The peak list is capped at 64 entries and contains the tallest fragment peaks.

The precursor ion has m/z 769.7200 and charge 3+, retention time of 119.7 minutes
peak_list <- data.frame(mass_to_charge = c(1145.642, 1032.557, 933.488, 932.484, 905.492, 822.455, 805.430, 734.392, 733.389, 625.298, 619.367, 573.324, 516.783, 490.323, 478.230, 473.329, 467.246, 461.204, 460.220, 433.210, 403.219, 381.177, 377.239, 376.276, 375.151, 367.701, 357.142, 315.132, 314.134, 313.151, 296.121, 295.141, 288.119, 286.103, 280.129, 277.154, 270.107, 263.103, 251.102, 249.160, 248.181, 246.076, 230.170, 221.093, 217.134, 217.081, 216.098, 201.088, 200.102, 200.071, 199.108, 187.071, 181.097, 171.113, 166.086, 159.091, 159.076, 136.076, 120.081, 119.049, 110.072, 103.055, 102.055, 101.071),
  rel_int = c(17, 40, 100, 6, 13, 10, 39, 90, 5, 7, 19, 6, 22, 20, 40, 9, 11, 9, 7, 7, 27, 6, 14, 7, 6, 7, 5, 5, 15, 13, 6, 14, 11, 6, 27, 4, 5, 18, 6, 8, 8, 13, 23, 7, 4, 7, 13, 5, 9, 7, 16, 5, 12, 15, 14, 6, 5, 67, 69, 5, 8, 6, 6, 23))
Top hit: (+229.16)-FIEDAQVLYSSEAFPTNF
P(correct): 0.99
Modifications: a TMT 6/10/11-plex tag on the N-terminus
Formula: C105[13C]4H156N21[15N]O33
Share of listed intensity explained: 79%
Precursor neutral mass: 2306.138 Da
Termini: one end was not made by the enzyme
Explained peaks: b6 = 933.488, b4 = 734.392, F immonium = 120.081, Y immonium = 136.076, b7 = 1032.557, y4 = 478.230, b5 = 805.430, y2 = 280.129, Q immonium = 101.071, tag ion = 230.170, b2 = 490.323, b3 = 619.367, y2-NH3 = 263.103, b8 = 1145.642, PT internal = 199.108, PT-CO internal = 171.113, b1 = 377.239, y1 = 166.086, PTN-H2O internal = 295.141, a6 = 905.492, PTN internal = 313.151, TN internal = 216.098, PT-H2O internal = 181.097, SEA internal = 288.119, AQ internal = 200.102, y4-NH3 = 461.204, LY-CO internal = 249.160, y4-H2O = 460.220, SE internal = 217.081, y5 = 625.298, E immonium = 102.055, SSEA internal = 375.151, y3 = 381.177, YS internal = 251.102, SEA-H2O internal = 270.107, EA internal = 201.088, DA internal = 187.071, DAQ internal = 315.132, DA-CO internal = 159.076, LY internal = 277.154

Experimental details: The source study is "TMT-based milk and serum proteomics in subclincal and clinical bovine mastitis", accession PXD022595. Sample origin: Bos taurus. Sample conditions: material: serum. The proteins had been digested by trypsin. The instrument in this experiment was Q Exactive.